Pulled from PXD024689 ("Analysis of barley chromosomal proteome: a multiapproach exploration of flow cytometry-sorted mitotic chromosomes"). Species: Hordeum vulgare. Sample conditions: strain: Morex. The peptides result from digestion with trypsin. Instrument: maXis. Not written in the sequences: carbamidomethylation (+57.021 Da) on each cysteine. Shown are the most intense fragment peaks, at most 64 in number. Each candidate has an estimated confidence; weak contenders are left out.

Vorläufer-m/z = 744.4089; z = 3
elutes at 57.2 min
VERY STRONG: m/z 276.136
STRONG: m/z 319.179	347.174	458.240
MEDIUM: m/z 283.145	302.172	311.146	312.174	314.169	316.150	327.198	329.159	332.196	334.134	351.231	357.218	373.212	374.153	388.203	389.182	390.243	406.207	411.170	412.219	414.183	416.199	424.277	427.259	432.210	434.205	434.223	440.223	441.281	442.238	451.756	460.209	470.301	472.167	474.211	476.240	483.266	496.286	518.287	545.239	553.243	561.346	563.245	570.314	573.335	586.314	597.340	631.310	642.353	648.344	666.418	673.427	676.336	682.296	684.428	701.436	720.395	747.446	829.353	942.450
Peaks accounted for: 332.196 = y(3) +NAK, 573.335 = y(5) +LQ, 701.436 = y(6) +K, 276.136 = b(3) +AFG, 347.174 = b(4) +A, 434.205 = b(5) +S, 563.245 = b(6) +E, 676.336 = b(7) +I, 329.159 = b(4)-H2O, 416.199 = b(5)-H2O, 545.239 = b(6)-H2O, 319.179 = a(4), 427.259 = int EIIA
Interpretation: AFGASEIIAVDVLDEKLQNAK (prob. 90%)
Formula: C99H163N25O33
Theoretical neutral mass: 2230.1845 Da
Error: +9.1 ppm
Cleavages seen: 8 of 20
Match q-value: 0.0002
Source protein: Enoyl reductase (ER) domain-containing protein (A0A8I6YWJ8)
Taxon: Hordeum vulgare
Residues the ladder does not order: A1-G3, I8-E15, L17-Q18, N19-K21